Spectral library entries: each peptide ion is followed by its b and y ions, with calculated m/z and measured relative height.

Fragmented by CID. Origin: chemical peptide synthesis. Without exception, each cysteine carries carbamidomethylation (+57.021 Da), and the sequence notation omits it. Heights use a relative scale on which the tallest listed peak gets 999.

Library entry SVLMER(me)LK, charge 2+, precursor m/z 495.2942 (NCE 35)
402.2440|999 "y6^2"
803.4808|450 "y6"
690.3967|410 "y5"
559.3562|240 "y4"
187.1077|160 "b2"
430.3136|130 "y3"
300.1918|120 "b3"
843.4757|100 "b7"
451.7782|80 "y7^2"
560.2748|70 "b5"
431.2323|60 "b4"
345.7020|40 "y5^2"
730.3916|40 "b6"
260.1969|20 "y2"
365.6995|10 "b6^2"
422.2415|10 "b7^2"

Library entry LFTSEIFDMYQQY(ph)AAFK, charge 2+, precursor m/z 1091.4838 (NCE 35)
1491.6014|999 "y11"
1344.5330|759 "y10"
1229.5061|559 "y9"
961.4075|340 "y15^2"
953.4615|310 "b8"
807.3437|250 "y6"
1034.9418|250 "y16^2"
1604.6855|250 "y12"
679.2851|210 "y5"
910.8837|210 "y14^2"
691.3661|170 "b6"
935.4023|170 "y7"
1098.4656|170 "y8"
1247.5653|170 "b10"
838.4345|150 "b7"
436.2554|120 "y4"
1888.7864|110 "b15"
578.2820|100 "b5"
1375.6239|100 "b11"
1503.6825|100 "b12"
802.8464|70 "y12^2"
1746.7122|70 "b13"
1817.7493|70 "b14"
365.2183|60 "y3"
746.3044|50 "y11^2"
1733.7280|50 "y13"
1820.7601|30 "y14"
449.2395|20 "b4"
672.7701|20 "y10^2"
867.3677|20 "y13^2"
1084.5020|20 "b9"
1921.8077|20 "y15"
615.2567|10 "y9^2"

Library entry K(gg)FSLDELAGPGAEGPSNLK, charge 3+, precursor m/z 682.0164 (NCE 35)
485.2536|999 "y10^2"
615.3461|819 "y6"
744.3887|719 "y7"
513.7643|619 "y11^2"
1075.5419|370 "b9"
1018.5204|350 "b8"
715.3515|330 "b13^2"
969.5000|310 "y10"
558.3246|280 "y5"
538.2745|270 "b9^2"
650.8303|270 "b12^2"
1026.5215|210 "y11"
549.2829|170 "y12^2"
949.4681|160 "b18^2"
947.4833|150 "b7"
509.7638|130 "b8^2"
670.3463|130 "y14^2"
815.4258|130 "y8"
605.8250|90 "y13^2"
872.4472|90 "y9"
834.3992|80 "b6"
474.2453|60 "b7^2"
586.8010|60 "b10^2"
705.3566|50 "b5"
835.9047|50 "b16^2"
892.9261|50 "b17^2"
390.2136|40 "b2"
477.2456|40 "b3"
1097.5586|40 "y12"
260.1969|30 "y2"
374.2398|30 "y3"
590.3297|30 "b4"
727.8597|30 "y15^2"
784.4017|30 "y16^2"
827.9178|30 "y17^2"
417.7032|20 "b6^2"
461.2718|20 "y4"
792.3887|20 "b15^2"
901.4520|10 "y18^2"

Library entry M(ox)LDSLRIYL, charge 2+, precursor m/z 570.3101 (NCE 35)
504.7628|999 "b8^2"
845.4550|639 "b7"
879.4935|490 "y7"
295.1652|280 "y2"
423.2311|260 "b7^2"
764.4665|240 "y6"
564.3504|180 "y4"
732.3709|180 "b6"
261.1267|160 "b2"
1008.5182|150 "b8"
376.1537|120 "b3"
677.4344|110 "y5"
463.1857|70 "b4"
366.6891|50 "b6^2"
408.2493|50 "y3"
496.7924|40 "y8^2"
992.5775|30 "y8"
382.7369|20 "y6^2"
576.2698|10 "b5"

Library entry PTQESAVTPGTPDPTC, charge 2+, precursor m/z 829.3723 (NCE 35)
844.3505|999 "y8"
814.3941|589 "b8"
945.3982|330 "y9"
713.3464|260 "b7"
589.2286|70 "y5"
1069.5160|50 "b11"
377.1489|20 "y3"
614.2780|20 "b6"
456.2089|10 "b4"
690.2763|10 "y6"
747.2978|10 "y7"
1044.4667|10 "y10"

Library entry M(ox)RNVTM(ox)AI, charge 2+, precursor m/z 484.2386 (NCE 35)
418.6913|999 "b7^2"
765.3382|240 "b6"
383.1727|160 "b6^2"
410.7209|150 "y7^2"
836.3753|130 "b7"
203.1390|110 "y2"
618.3028|110 "b5"
517.2551|90 "b4"
350.1744|80 "y3"
451.2221|70 "y4"
304.1438|10 "b2"
664.3334|10 "y6"

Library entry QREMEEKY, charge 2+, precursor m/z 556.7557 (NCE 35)
803.3352|999 "b6"
674.2927|699 "b5"
466.2187|559 "b7^2"
439.2187|400 "y3"
931.4302|210 "b7"
310.1761|180 "y2"
545.2501|140 "b4"
182.0812|80 "y1"
414.2096|50 "b3"
285.1670|40 "b2"
828.3444|30 "y6"
402.1713|20 "b6^2"
492.7264|20 "y7^2"
568.2613|20 "y4"
699.3018|20 "y5"
984.4455|20 "y7"

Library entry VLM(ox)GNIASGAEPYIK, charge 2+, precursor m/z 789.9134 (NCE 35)
935.4833|999 "y9"
520.3130|799 "y4"
864.4462|529 "y8"
1059.5139|450 "b11"
683.8372|350 "y13^2"
777.4141|330 "y7"
644.3436|310 "b6"
1219.6317|240 "y12"
649.3555|210 "y5"
715.3807|170 "b7"
1048.5674|170 "y10"
930.4713|130 "b10"
740.3792|100 "y14^2"
1432.7141|100 "b14"
720.3926|80 "y6"
531.2595|60 "b5"
1162.6102|60 "y11"
360.1952|40 "b3"
432.7267|40 "y8^2"
1366.6671|40 "y13"
260.1969|30 "y2"
802.4128|30 "b8"
859.4342|30 "b9"
1319.6300|30 "b13"
423.2602|20 "y3"
581.8088|20 "y11^2"
1156.5667|10 "b12"

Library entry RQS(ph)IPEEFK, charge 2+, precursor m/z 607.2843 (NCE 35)
649.3192|999 "y5"
294.1812|599 "y2"
920.3873|410 "b7"
762.4033|350 "y6"
285.1670|170 "b2"
423.2238|170 "y3"
791.3447|140 "b6"
929.4016|120 "y7"
1067.4558|120 "b8"
565.2494|100 "b4"
276.6368|60 "y4^2"
552.2664|40 "y4"
452.1653|30 "b3"
529.2337|10 "y8^2"
534.2315|10 "b8^2"

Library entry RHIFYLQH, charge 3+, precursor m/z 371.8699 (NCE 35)
560.2827|999 "y4"
407.2514|939 "b3"
294.1673|629 "b2"
277.6635|450 "b4^2"
156.0768|410 "y1"
354.1792|330 "y5^2"
397.2194|310 "y3"
554.3198|270 "b4"
707.3511|220 "y5"
359.1952|170 "b5^2"
479.2507|160 "y7^2"
204.1293|130 "b3^2"
415.7372|130 "b6^2"
717.3831|130 "b5"
410.7213|120 "y6^2"
280.6450|100 "y4^2"
284.1353|70 "y2"
830.4672|60 "b6"
147.5873|30 "b2^2"
142.5713|20 "y2^2"
199.1133|20 "y3^2"

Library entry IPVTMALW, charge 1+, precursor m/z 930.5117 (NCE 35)
613.3378|999 "b6"
726.4219|579 "b7"
542.3007|80 "b5"
817.4277|50 "y7"
411.2602|40 "b4"
621.3065|40 "y5"
389.2183|30 "y3"
310.2125|10 "b3"

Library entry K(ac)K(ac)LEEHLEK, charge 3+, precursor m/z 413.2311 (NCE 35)
449.2375|999 "y7^2"
546.2902|969 "b8^2"
341.2183|619 "b2"
534.2902|549 "y8^2"
583.3450|539 "b4"
425.2269|490 "b6^2"
389.2395|420 "y3"
328.1741|410 "y5^2"
481.7689|390 "b7^2"
454.3024|290 "b3"
147.1128|260 "y1"
526.2984|210 "y4"
655.3409|190 "y5"
263.6528|180 "y4^2"
712.3876|150 "b5"
276.1554|110 "y2"
392.6954|100 "y6^2"
784.3835|80 "y6"
849.4465|80 "b6"
356.6974|50 "b5^2"
171.1128|40 "b2^2"
195.1234|30 "y3^2"
227.6548|30 "b3^2"
292.1761|20 "b4^2"
962.5306|10 "b7"